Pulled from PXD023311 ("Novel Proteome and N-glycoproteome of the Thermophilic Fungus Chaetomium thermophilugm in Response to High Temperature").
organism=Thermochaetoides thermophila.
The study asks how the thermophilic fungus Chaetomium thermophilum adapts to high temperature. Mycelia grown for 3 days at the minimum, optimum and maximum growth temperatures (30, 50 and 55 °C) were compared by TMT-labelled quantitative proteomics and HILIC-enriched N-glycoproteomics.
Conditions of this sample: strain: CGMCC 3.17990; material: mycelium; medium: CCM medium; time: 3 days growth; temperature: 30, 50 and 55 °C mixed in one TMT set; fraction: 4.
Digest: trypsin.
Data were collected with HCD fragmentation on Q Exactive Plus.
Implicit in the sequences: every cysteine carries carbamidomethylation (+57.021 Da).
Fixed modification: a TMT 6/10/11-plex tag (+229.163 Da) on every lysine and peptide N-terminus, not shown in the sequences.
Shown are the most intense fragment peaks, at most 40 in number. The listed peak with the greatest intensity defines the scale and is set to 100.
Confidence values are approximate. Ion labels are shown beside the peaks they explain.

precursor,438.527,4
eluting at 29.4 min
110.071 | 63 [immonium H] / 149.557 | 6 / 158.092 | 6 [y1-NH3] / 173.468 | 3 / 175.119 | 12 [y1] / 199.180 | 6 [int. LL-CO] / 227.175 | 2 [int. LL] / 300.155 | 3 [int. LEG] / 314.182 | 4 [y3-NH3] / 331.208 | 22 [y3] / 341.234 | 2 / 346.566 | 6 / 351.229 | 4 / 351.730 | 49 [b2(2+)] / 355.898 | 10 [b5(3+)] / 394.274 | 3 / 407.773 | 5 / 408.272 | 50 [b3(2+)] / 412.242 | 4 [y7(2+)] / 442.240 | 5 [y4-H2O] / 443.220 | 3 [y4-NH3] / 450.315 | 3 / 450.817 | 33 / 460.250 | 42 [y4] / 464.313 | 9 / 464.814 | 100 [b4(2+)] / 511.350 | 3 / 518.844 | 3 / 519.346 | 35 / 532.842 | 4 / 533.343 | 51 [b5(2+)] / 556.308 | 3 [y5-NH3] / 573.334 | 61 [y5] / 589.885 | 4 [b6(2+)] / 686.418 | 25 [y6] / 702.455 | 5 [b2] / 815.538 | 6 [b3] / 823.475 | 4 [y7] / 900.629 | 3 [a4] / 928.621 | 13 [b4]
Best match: KDLLHLLEGVR
Match probability: 0.99
Also possible: -
Modifications: only the fixed ones | Theoretical neutral mass: 1750.0871 Da | Matched intensity: 82% | Bonds covered: 8 of 10 | From protein: Small conjugating protein ligase-like protein (CTHT_0057760, G0SCM5) | Taxon: Chaetomium thermophilum | Observed mass: 1750.079 Da | Order not shown by the fragments: K1-D2, G9-V10